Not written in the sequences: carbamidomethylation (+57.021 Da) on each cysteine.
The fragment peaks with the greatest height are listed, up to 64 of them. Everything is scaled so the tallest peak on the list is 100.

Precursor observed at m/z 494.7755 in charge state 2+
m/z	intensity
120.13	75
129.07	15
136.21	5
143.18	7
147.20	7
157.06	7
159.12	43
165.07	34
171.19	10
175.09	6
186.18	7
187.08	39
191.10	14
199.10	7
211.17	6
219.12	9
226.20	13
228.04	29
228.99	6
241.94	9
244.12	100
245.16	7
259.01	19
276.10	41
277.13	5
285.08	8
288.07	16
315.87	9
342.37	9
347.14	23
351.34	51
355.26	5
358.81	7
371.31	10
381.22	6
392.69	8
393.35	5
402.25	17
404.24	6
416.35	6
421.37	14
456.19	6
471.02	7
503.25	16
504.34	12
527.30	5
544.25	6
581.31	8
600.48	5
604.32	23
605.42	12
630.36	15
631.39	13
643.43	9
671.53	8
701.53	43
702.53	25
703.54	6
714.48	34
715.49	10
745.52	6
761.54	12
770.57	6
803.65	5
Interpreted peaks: [(175.09, "y1 +R"), (288.07, "y2 +L"), (630.36, "y5 +LQT"), (315.87, "y5(2+)"), (745.52, "y6 +D"), (244.12, "b2 +(carb)-LS"), (600.48, "b5 +DLQ"), (701.53, "b6 +T"), (371.31, "y3-H2O"), (226.20, "b2-H2O"), (129.07, "a1"), (702.53, "b6 iso1")]
Interpretation: (carb)-LSDLQTLR (more likely than not, 80%); else SVTPTGSIAR (less likely, 10%)
Another sequence also explains some of the peaks.
Observed mass: 987.536 Da

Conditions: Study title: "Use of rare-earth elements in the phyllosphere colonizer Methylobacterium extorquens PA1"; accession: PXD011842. Organism(s): Methylorubrum extorquens PA1. Sample details: strain: PA1; material: bacterial cells. Peptides were generated by digestion with trypsin. MS instrument: Orbitrap Fusion | fragmentation: HCD. The fragment scans are low resolution (about ±0.5 m/z).